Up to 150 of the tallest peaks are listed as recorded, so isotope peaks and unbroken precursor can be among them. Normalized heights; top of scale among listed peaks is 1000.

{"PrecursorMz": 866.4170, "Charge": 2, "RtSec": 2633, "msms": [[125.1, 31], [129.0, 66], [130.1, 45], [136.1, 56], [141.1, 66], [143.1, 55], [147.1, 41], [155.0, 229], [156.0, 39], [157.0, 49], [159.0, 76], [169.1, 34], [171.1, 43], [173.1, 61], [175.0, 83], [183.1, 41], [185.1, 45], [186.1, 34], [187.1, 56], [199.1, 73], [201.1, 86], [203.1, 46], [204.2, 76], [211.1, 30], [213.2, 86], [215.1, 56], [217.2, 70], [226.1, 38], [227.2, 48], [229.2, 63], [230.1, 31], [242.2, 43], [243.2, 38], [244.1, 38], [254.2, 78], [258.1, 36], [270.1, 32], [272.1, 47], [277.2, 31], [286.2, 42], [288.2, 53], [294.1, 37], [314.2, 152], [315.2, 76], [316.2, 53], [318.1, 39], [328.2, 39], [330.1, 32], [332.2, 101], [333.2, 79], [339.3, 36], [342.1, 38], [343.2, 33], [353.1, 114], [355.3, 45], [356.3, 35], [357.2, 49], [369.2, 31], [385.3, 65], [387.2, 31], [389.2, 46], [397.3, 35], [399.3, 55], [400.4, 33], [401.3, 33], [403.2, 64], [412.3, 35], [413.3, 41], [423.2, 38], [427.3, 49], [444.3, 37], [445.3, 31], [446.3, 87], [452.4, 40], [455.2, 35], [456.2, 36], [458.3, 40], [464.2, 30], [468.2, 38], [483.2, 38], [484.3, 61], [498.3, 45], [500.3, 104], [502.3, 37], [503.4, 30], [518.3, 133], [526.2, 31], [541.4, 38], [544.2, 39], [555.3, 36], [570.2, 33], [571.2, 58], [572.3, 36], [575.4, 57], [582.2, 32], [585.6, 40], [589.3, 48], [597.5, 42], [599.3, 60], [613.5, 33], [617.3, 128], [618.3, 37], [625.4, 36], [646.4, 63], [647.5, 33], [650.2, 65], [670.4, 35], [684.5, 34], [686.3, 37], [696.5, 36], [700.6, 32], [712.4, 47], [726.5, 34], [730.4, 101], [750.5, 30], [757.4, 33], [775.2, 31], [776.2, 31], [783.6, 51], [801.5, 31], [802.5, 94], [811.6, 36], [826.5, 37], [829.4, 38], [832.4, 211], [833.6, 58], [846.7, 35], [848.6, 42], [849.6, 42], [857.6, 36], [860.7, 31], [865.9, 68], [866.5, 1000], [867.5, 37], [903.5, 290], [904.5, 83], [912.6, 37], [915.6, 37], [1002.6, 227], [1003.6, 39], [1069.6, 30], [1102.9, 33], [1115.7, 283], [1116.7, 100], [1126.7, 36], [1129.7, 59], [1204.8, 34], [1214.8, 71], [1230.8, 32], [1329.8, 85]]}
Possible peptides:
  DSEADVLVAGEAELEGK (almost certain, 99%)
Chemical formula: C72H118N18O31
Calculated monoisotopic mass: 1730.8210 Da
Share of listed intensity explained: 33%
Source protein: Periaxin (Prx, O55103)
Protein's organism: Mus musculus
Order not fixed by the main ion series: D1-S2, G10-E11
Fragment annotation:
147.1  y1
185.1  b2-H2O
203.1  b2
204.2  y2
314.2  b3-H2O
332.2  b3
333.2  y3
385.3  b4-H2O
403.2  b4
446.3  y4
500.3  b5-H2O
518.3  b5
575.4  y5
589.3  a6
599.3  b6-H2O
617.3  b6
618.3  b6 isotope
646.4  y6
647.5  y6 isotope
712.4  b7-H2O
730.4  b7
757.4  y7-H2O
829.4  b8
832.4  y8
833.6  y8 isotope
857.6  p-H2O^2+
903.5  y9
904.5  y9 isotope
1002.6  y10
1003.6  y10 isotope
1115.7  y11
1116.7  y11 isotope
1214.8  y12
1329.8  y13

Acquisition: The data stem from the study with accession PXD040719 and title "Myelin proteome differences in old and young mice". Species: Mus musculus. Proteins were digested with trypsin. Instrument: Orbitrap Fusion Lumos; fragmentation: HCD. Fragments were measured at unit resolution, so match them within 0.5 m/z.